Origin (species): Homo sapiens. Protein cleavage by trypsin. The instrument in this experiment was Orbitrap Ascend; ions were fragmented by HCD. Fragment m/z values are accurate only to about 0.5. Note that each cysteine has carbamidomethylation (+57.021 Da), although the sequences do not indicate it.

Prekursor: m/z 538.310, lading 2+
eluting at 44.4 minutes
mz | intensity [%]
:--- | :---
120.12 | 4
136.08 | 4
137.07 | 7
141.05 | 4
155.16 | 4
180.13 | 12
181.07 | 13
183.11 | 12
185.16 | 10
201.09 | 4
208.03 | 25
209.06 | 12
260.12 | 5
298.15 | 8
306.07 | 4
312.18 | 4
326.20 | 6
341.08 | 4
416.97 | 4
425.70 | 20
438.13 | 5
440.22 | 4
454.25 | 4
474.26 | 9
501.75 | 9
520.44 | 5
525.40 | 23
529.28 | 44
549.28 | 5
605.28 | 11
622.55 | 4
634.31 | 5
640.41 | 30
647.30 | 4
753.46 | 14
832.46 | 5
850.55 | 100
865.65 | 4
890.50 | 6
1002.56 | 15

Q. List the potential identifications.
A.
* QPPIDNIIR[Label:13C(6)15N(4)]	99%

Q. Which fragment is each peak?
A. {"185.16": "y1", "298.15": "y2", "525.40": "y4", "640.41": "y5", "753.46": "y6", "850.55": "y7", "425.70": "y7(2+)", "474.26": "y8(2+)", "832.46": "y7-18", "208.03": "b2-18", "306.07": "b3-17", "647.30": "b6-18", "529.28": "prec-18(2+)"}